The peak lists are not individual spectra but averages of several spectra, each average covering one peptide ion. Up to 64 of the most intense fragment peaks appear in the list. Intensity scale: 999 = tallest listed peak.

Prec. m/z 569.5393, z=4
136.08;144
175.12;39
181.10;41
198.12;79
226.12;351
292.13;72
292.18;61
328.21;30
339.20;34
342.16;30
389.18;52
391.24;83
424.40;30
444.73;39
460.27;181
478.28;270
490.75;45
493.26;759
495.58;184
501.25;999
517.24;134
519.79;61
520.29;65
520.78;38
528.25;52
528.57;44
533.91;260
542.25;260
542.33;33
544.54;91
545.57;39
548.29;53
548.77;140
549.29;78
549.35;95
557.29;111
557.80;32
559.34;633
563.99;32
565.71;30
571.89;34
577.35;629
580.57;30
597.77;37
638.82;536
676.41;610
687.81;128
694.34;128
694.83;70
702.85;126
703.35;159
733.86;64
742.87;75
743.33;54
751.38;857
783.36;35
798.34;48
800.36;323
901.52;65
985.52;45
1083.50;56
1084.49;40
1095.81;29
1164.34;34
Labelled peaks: 175.12 -> y1, 1083.50 -> y10, 542.25 -> y10(2+), 687.81 -> y12(2+), 800.36 -> y14(2+), 533.91 -> y14(3+), 292.18 -> b1, 391.24 -> b2, 478.28 -> b3, 577.35 -> b4, 676.41 -> b5, 901.52 -> b7, 703.35 -> y7-17, 444.73 -> y9-98(2+), 985.52 -> y10-98, 493.26 -> y10-98(2+), 557.29 -> y11-98(2+), 597.77 -> y11-17(2+), 638.82 -> y12-98(2+), 702.85 -> y13-98(2+), 743.33 -> y13-17(2+), 751.38 -> y14-98(2+), 460.27 -> b3-18, 559.34 -> b4-18, 549.35 -> a4, 198.12 -> internal-PQ-28, 226.12 -> internal-PQ, 292.13 -> internal-QY, 389.18 -> internal-PQY, 517.24 -> internal-PQYQ, 136.08 -> imm. Y, 557.80 -> y11-98(2+) isotope, 1084.49 -> y10 isotope
Peptide: [iTRAQ4plex]-FVSVVPQYQPS[Phospho]VSSAGSRR
Certainty: 85%
Could also be: [iTRAQ4plex]-FVSVVPQYQPSVSSAGS[Phospho]RR 10%
PTMs: an iTRAQ 4-plex tag on the N-terminus and phosphorylation on S11 | Backbone bonds with an ion: 8 of 18 | Species: Mus musculus | Stretches of unproven order: P6-Q7, Y8-Q9, P10-R18

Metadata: Material from Mus musculus was analysed. Precursors were fragmented using HCD.